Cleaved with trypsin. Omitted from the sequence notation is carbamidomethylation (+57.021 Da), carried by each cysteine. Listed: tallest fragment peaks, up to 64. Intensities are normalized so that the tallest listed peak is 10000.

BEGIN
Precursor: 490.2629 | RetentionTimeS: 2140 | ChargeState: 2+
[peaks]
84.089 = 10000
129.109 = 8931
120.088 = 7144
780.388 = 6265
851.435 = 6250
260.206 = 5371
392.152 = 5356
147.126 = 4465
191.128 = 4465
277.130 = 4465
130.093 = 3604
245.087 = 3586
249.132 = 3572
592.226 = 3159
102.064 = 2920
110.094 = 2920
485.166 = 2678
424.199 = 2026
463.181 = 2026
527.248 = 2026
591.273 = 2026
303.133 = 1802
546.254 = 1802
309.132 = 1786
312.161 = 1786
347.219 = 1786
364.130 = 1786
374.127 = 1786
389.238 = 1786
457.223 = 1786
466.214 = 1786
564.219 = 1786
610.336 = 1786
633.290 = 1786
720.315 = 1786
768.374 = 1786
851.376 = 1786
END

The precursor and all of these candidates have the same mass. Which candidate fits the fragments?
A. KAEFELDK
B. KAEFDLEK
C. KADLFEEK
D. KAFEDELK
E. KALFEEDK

KAFEDELK, listed as D. b and y ions that find a matching peak: 2 for A, 4 for B, 2 for C, 8 for D and 2 for E.

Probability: 99%
Peak assignments: y(2) (260.206), b(3) (347.219), EDE internal (374.127), y(3) (389.238), FED internal (392.152), AFED internal (463.181), b(5) (591.273), y(5) (633.290), b(6) (720.315), y(6) (780.388), y(7) (851.435)